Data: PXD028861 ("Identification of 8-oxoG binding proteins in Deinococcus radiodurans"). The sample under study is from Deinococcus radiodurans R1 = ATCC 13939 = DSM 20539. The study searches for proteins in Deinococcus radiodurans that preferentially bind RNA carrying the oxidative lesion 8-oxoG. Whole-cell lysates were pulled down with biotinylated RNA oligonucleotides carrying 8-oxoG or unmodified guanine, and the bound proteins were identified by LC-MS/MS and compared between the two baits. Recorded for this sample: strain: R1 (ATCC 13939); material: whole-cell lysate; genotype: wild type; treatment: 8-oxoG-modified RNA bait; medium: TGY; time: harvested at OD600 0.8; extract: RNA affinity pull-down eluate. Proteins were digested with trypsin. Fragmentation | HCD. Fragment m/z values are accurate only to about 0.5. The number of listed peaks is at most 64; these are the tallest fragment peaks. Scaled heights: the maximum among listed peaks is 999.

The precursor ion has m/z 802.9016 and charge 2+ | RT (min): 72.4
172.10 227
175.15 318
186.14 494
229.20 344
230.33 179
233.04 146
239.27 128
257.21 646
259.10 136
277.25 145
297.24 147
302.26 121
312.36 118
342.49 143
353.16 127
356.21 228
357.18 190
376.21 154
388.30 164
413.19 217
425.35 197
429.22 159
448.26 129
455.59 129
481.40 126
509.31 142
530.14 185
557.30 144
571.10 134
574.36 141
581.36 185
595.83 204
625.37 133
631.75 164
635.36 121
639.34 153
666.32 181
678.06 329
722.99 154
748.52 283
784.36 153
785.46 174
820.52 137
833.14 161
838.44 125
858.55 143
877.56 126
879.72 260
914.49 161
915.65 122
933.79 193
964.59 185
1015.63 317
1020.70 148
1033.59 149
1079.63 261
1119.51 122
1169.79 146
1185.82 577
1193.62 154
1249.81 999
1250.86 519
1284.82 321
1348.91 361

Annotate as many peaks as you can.
175.15  y1+
748.52  y6+
877.56  y7+
964.59  y8+
1079.63  y9+
1249.81  y11+
625.37  y11++
1348.91  y12+
186.14  b2+
257.21  b3+
356.21  b4+
413.19  b5+
239.27  b3-H2O+
509.31  b6-NH3+
229.20  a3+
1250.86  y11+ isotope

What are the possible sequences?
{"NAAVGLDSEM(+15.99)ALLER": "secure, 99%"}